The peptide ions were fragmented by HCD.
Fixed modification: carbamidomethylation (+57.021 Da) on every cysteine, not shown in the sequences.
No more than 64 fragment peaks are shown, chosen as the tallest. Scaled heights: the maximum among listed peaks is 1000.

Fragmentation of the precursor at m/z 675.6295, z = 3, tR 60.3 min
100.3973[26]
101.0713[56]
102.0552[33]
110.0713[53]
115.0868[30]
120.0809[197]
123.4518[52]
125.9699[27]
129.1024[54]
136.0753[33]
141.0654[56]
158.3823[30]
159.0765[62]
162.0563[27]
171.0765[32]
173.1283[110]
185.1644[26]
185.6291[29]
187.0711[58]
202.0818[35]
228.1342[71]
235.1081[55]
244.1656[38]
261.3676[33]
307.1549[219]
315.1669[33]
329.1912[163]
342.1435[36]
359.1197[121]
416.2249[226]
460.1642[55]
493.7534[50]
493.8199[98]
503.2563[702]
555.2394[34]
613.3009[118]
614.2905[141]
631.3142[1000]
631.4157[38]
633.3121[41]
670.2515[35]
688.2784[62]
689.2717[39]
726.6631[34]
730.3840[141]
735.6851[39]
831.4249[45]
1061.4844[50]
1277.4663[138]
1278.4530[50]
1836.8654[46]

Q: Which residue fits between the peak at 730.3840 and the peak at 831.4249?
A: The step is 101.0409; threonine (T) has residue mass 101.0477 and matches it.

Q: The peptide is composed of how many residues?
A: The peptide is 19 residues long.

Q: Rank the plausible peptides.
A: ADGDTLDFEDDTVQSSGPR (prob. 0.99)

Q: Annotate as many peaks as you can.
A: imm Q (101.0713); imm E (102.0552); imm F (120.0809); a2 (159.0765); b2 (187.0711); int(VQ) (228.1342); y6-H2O++ (307.1549); int(VQS) (315.1669); y3 (329.1912); b4 (359.1197); y4 (416.2249); b5 (460.1642); y5 (503.2563); b6-H2O (555.2394); y6-H2O (613.3009); y6-NH3 (614.2905); y6 (631.3142); b7 (688.2784); y7 (730.3840); y8 (831.4249); y10 (1061.4844)

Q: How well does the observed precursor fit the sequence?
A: We calculate m/z 675.6275, so the error is +3.0 ppm.

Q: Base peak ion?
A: What appears at m/z 631.3142 is y6, namely the last 6 residues (QSSGPR), charge 1+.

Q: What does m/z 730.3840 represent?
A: The ion y7 accounts for m/z 730.3840: the last 7 residues (VQSSGPR), charge 1+.

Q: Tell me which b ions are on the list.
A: b2, b4, b5 and b7.